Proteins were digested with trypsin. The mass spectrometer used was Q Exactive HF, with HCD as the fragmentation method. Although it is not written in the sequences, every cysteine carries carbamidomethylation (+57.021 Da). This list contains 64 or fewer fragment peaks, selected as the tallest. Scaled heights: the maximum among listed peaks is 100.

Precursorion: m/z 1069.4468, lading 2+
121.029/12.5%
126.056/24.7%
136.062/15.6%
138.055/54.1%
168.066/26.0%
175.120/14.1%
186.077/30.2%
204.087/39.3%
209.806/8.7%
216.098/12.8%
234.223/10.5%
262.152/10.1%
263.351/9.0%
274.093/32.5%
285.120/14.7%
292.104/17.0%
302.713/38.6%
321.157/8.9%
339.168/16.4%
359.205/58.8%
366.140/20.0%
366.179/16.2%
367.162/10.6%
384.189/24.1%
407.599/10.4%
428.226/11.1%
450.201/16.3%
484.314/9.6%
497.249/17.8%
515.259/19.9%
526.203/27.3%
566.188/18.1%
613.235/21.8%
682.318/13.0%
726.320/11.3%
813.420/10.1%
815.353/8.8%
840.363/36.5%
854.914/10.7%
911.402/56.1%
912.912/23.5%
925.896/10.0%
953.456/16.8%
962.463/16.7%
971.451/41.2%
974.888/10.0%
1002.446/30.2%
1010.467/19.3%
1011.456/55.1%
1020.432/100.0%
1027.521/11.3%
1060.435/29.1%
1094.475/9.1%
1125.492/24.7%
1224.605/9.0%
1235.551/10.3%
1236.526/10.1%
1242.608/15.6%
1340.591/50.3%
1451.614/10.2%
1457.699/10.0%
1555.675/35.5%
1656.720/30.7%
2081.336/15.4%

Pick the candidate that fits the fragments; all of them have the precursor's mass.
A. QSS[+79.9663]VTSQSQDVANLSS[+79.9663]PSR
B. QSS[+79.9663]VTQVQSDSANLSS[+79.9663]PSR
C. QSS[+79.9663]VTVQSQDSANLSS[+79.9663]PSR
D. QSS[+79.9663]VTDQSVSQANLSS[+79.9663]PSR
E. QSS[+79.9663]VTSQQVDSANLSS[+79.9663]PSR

Answer: A
A count of matched b and y ions gives 14 for A, 11 for B, 11 for C, 11 for D and 12 for E.

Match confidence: 95%
Fragment annotation: 175.120 is y1, 216.098 is b2, 262.152 is y2, 285.120 is b3-H3PO4, 359.205 is y3, 384.189 is b4-H3PO4, 428.226 is y4-H3PO4, 515.259 is y5-H3PO4, 526.203 is y4, 566.188 is b5-NH3, 613.235 is y5, 726.320 is y6, 813.420 is y8-H3PO4, 840.363 is y7, 911.402 is y8, 912.912 is y17-H3PO4^2+, 1010.467 is y9, 1027.521 is y10-H3PO4, 1060.435 is precursor-H2O^2+, 1125.492 is y10, 1235.551 is y11-H2O, 1236.526 is y11-NH3, 1242.608 is y12-H3PO4, 1340.591 is y12, 1451.614 is y13-NH3, 1457.699 is y14-H3PO4, 1555.675 is y14, 1656.720 is y15